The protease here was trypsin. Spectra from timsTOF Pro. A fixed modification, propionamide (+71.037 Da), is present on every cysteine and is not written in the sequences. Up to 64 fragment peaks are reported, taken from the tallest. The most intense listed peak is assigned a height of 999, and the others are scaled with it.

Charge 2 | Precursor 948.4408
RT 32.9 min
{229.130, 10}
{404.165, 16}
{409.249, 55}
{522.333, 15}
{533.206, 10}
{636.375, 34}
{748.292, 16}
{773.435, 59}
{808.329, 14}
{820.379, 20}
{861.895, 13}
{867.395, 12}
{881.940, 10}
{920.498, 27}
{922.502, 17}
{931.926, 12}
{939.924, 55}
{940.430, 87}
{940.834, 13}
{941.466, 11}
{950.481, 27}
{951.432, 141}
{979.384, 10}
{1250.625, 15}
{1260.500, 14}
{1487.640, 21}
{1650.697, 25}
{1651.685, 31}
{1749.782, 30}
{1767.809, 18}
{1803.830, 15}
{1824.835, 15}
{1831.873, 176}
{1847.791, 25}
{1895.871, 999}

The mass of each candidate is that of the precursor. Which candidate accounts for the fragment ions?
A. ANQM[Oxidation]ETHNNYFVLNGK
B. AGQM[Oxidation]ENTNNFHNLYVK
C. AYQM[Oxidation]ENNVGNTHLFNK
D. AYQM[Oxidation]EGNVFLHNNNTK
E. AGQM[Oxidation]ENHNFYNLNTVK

AGQM[Oxidation]ENTNNFHNLYVK, candidate B.

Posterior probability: 99%
Peak assignments: y3 = 409.249 | y4 = 522.333 | y5 = 636.375 | y6 = 773.435 | y7 = 920.498 | y13^2 = 820.379 | y14 = 1767.809 | y15 = 1824.835 | b4 = 404.165 | b5 = 533.206 | b7 = 748.292 | b11 = 1260.500 | b13 = 1487.640 | b14 = 1650.697 | b15 = 1749.782 | a3 = 229.130 | prec-NH3^2 = 939.924 | prec = 1895.871 | prec-NH3^2 M+1 = 940.430